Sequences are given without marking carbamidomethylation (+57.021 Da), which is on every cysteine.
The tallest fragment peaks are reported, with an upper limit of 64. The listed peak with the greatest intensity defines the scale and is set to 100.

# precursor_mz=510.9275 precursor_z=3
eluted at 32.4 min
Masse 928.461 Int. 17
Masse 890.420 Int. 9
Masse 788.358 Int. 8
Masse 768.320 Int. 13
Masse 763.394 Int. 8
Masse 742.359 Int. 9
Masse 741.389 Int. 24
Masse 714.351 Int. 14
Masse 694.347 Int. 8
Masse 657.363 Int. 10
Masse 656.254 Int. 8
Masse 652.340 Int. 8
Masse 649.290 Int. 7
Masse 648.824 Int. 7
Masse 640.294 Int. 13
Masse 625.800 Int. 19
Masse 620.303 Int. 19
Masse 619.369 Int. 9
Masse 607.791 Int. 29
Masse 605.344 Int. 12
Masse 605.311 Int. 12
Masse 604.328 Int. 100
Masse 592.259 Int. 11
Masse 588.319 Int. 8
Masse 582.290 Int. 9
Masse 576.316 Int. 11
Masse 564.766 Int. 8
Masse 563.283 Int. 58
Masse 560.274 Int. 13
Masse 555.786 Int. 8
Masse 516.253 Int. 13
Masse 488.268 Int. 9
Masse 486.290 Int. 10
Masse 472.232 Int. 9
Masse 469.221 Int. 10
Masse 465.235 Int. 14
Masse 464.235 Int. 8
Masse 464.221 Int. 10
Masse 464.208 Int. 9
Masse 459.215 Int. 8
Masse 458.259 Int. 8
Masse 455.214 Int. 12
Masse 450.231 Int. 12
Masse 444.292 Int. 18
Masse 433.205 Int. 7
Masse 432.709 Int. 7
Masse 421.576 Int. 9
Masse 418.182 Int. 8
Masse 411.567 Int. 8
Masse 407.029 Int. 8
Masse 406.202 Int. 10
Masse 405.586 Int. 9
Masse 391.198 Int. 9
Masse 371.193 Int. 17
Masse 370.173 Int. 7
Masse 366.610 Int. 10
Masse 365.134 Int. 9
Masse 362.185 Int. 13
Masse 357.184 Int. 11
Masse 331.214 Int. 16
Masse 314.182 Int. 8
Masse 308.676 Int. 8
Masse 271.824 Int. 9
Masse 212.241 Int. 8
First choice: KYNPTWHCIVGR, 0.99
Mods: only the fixed ones; Elemental formula: C69H103N21O17S; Mass error: +2.9 ppm; Matched intensity: 36%; Cleavages seen: 7 of 11; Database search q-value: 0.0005; Neutral mass: 1529.761 Da; Residues whose order the peaks leave open: K1-Y2, P4-T5, V10-R12
Annotation: {"604.328": "y5", "563.283": "y9++", "741.389": "y6", "620.303": "y10++", "444.292": "y4", "371.193": "y6++", "331.214": "y3", "455.214": "b7-H2O++", "406.202": "b3", "464.221": "b7++", "314.182": "y3-NH3", "464.235": "y7++"}

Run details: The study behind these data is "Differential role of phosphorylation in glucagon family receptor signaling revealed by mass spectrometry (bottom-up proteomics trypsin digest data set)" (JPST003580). Organism(s): Homo sapiens. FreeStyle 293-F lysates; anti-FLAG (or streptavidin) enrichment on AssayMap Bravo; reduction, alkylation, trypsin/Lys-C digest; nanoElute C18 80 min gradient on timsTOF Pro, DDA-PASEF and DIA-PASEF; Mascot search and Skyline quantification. The sample: strain: FreeStyle 293-F; material: cells; treatment: vehicle (DMSO); time: 10 min. The digestion used trypsin.